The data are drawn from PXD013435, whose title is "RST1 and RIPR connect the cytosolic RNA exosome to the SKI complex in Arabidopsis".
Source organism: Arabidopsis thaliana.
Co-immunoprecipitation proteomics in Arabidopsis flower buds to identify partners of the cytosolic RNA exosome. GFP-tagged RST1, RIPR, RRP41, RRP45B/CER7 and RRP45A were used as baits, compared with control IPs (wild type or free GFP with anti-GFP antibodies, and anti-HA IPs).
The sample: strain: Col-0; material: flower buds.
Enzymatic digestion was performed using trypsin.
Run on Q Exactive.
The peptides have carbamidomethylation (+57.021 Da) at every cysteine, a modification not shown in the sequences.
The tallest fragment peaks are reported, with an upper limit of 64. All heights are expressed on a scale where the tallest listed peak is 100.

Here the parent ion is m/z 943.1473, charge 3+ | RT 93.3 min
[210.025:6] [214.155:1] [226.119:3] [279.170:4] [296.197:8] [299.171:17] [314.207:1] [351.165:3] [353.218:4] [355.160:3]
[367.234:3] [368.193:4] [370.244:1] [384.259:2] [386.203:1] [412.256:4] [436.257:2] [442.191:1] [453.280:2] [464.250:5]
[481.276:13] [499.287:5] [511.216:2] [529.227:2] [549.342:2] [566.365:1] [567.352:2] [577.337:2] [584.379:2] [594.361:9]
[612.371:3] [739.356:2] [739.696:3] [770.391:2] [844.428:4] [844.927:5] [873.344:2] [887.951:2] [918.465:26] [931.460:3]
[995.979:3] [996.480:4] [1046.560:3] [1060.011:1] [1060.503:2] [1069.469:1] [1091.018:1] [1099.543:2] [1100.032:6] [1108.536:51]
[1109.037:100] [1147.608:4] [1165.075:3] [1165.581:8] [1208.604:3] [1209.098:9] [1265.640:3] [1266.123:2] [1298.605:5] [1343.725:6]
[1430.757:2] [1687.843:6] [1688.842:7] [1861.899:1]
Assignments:
- 918.47: y10
- 1046.56: y11 +K
- 1147.61: y12 +T
- 1343.73: y14 +PV
- 1430.76: y15 +S
- 1687.84: y17 +PC
- 844.43: y17^2
- 1861.90: y19 +SS
- 931.46: y19^2
- 995.98: y20^2 +E
- 1060.01: y21^2 +Q
- 1108.54: y22^2 +P
- 1165.08: y23^2 +I
- 299.17: b3 +LGQ
- 412.26: b4 +L
- 499.29: b5 +S
- 612.37: b6 +I
- 481.28: b5-H2O
- 594.36: b6-H2O
- 384.26: a4
- 584.38: a6
- 226.12: int(PQ)
- 296.20: int(LSI-H2O)
- 314.21: int(LSI)
- 355.16: int(PQE)
- 386.20: int(GQLS)
- 442.19: int(PQES)
- 529.23: int(PQESS)
- 844.93: y17^2 isotope
- 996.48: y20^2 isotope
- 1109.04: y22^2 isotope
- 1165.58: y23^2 isotope
- 1688.84: y17 isotope
Putative IDs:
#1 LGQLSIPQESSPCSPVTKPGSSGASLSR	confident
Mods: only the fixed ones
Molecular formula: C118H199N35O43S
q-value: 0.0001